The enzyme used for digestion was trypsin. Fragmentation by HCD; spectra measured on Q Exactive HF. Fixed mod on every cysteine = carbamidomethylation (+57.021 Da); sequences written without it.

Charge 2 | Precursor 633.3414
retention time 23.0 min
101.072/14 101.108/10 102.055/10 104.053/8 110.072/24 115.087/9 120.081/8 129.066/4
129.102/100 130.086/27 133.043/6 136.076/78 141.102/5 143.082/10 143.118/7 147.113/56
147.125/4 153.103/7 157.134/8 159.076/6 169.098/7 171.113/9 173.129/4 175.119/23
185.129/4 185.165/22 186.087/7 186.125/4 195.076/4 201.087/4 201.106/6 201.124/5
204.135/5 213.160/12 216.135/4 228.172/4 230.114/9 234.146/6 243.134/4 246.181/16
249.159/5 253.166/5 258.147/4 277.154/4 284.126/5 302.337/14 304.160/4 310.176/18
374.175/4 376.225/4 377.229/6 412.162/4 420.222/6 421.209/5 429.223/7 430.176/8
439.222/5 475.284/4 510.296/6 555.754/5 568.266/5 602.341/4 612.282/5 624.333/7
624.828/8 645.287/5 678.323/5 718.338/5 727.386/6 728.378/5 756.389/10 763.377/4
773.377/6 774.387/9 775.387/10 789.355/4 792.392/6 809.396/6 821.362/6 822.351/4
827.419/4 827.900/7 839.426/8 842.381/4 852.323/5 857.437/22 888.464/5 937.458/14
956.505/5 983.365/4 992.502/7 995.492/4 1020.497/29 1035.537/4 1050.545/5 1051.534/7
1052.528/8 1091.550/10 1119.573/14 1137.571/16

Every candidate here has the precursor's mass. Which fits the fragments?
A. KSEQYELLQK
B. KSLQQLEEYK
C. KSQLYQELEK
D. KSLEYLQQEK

KSLQQLEEYK, labeled B.

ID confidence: 98%
Labelled peaks: 101.072 immonium Q; 101.108 a1; 102.055 immonium E; 129.102 y1-H2O; 130.086 y1-NH3; 136.076 immonium Y; 147.113 y1; 216.135 b2; 310.176 y2; 421.209 y3-H2O; 439.222 y3; 568.266 y4; 624.333 parent-H2O^2+; 624.828 parent-NH3^2+; 792.392 y6-NH3; 809.396 y6; 937.458 y7; 956.505 b8; 1050.545 y8; 1119.573 b9; 1137.571 y9